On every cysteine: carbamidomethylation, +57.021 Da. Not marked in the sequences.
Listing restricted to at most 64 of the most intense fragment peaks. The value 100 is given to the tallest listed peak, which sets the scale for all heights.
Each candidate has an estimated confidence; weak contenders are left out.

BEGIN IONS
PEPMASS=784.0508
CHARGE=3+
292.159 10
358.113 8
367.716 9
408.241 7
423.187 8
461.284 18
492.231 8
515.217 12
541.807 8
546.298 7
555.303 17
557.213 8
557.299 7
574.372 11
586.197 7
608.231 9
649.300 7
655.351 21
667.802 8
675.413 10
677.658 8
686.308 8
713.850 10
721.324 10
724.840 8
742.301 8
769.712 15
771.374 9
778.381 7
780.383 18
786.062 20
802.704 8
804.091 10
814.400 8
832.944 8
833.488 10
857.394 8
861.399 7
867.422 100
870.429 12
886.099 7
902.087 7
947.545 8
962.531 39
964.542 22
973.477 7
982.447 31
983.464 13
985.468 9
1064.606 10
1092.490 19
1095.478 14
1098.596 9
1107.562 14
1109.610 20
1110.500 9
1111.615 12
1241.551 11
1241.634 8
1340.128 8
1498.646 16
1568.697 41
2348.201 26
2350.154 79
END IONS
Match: (+26)-ILAHLTGTEFMQDPDEEHLK [0.75] or other [0.25]
Neutral mass: 2349.131 Da
Ion assignments:
  867.422 y7
  2350.154 precursor
  962.531 b9
  982.447 y8
  655.351 y5
  1109.610 b10
  1092.490 y9-H2O
  461.284 b4
  555.303 b10++
  1241.551 y10
  574.372 b5
  675.413 b6
  833.488 b8
  608.231 int(PDEEH)
  1110.500 y9
  686.308 y11-NH3++
  778.381 precursor-NH3+++
  408.241 b8-H2O++
  546.298 b10-H2O++

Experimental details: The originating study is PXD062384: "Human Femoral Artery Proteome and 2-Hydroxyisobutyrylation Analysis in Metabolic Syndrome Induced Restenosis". Source organism: Homo sapiens. Enzyme: trypsin. The peptides were measured on timsTOF Pro. The peak lists were processed by MaxQuant, which moves fragments of known charge to their 1+ m/z.